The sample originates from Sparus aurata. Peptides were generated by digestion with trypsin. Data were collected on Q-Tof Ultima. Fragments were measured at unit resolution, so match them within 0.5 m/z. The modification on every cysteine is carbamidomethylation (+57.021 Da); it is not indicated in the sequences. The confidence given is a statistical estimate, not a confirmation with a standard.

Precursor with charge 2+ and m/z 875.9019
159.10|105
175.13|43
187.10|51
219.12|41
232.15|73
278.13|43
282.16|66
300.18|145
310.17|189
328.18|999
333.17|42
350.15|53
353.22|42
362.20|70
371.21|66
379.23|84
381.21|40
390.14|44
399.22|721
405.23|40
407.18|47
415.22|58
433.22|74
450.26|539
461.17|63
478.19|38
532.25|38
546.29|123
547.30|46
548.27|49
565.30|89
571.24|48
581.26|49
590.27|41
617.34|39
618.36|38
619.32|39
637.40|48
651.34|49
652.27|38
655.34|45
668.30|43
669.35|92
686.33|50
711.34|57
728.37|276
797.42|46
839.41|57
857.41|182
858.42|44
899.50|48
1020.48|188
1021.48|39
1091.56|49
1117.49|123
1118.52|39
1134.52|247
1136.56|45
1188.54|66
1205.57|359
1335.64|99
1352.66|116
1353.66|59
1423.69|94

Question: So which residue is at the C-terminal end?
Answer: Arginine, written R.

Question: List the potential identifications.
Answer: (me2)-LWAFANYEYDAFGR (probable, 90%)

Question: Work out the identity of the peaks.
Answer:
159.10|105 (immonium W)
175.13|43 (y_1)
187.10|51 (?)
219.12|41 (?)
232.15|73 (y_2)
278.13|43 (?)
282.16|66 (?)
300.18|145 (a_2)
310.17|189 (b_2-H2O)
328.18|999 (b_2)
333.17|42 (?)
350.15|53 (?)
353.22|42 (?)
362.20|70 (y_3-NH3)
371.21|66 (a_3)
379.23|84 (y_3)
381.21|40 (b_3-H2O)
390.14|44 (?)
399.22|721 (b_3)
405.23|40 (?)
407.18|47 (?)
415.22|58 (?)
433.22|74 (y_4-NH3)
450.26|539 (y_4)
461.17|63 (?)
478.19|38 (?)
532.25|38 (?)
546.29|123 (b_4)
547.30|46 (?)
548.27|49 (y_5-NH3)
565.30|89 (y_5)
571.24|48 (?)
581.26|49 (?)
590.27|41 (?)
617.34|39 (b_5)
618.36|38 (?)
619.32|39 (?)
637.40|48 (?)
651.34|49 (?)
652.27|38 (?)
655.34|45 (?)
668.30|43 (?)
669.35|92 (?)
686.33|50 (?)
711.34|57 (y_6-NH3)
728.37|276 (y_6)
797.42|46 (?)
839.41|57 (y_7-H2O)
857.41|182 (y_7)
858.42|44 (y_7+i)
899.50|48 (?)
1020.48|188 (y_8)
1021.48|39 (y_8+i)
1091.56|49 (?)
1117.49|123 (y_9-NH3)
1118.52|39 (y_9-NH3+i)
1134.52|247 (y_9)
1136.56|45 (?)
1188.54|66 (y_10-NH3)
1205.57|359 (y_10)
1335.64|99 (y_11-NH3)
1352.66|116 (y_11)
1353.66|59 (y_11+i)
1423.69|94 (y_12)

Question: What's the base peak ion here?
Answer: The signal at m/z 328.18 corresponds to b_2, namely the first 2 residues (LW), charge 1+.

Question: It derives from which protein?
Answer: Ependymin-2-like (LOC115590600, A0A671U283), residues 46 to 59.

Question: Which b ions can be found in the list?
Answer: b2, b3, b4 and b5.

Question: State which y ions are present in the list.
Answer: y1, y2, y3, y4, y5, y6, y7, y8, y9, y10, y11 and y12.